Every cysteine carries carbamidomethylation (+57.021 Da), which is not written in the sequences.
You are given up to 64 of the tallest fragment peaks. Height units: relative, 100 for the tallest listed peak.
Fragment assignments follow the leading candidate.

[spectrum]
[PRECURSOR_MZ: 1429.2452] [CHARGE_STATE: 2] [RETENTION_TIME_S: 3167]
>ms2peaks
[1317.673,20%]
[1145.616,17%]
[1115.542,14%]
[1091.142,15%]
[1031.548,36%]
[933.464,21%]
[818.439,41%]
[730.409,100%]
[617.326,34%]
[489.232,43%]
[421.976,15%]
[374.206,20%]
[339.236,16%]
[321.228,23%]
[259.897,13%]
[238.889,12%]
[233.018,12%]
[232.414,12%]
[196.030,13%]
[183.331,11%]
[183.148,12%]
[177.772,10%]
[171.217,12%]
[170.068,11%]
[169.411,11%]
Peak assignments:
mz,ion
818.439,y7
933.464,y8 +D
1145.616,y10 +LV
1317.673,y12 +GD
339.236,b3 +KPI
617.326,b5 +YD
730.409,b6 +I
1031.548,b9 +PGF
321.228,b3-H2O
374.206,int PIY
489.232,int PIYD
Peptide matches:
* KPIYDIPGFPEVLAGDLVDGLMEQIK | 90%
Matched intensity: 68%
Bonds covered: 8 of 25
Protein: Ferredoxin--NADP reductase (Fjoh_1507, A5FJT9)
Taxon: Flavobacterium johnsoniae
Precursor neutral mass: 2856.476 Da
Residues whose order the peaks leave open: K1-I3, Y4-D5, P7-F9, P10-A14, G15-D16, L17-V18, G20-K26

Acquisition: organism=Flavobacterium johnsoniae UW101. The study characterises the O-glycoproteome of the gliding Bacteroidota bacterium Flavobacterium johnsoniae, identifying glycosylation sites and the major glycan structure. Cells were fractionated into membrane (cell envelope), soluble and culture fluid fractions. Each fraction was separated by SDS-PAGE into 12 bands and analysed. Sample conditions: strain: UW101; material: soluble fraction; extract: SDS-PAGE gel bands, trypsin digest. Digest: trypsin. Data were collected on Orbitrap Fusion Lumos.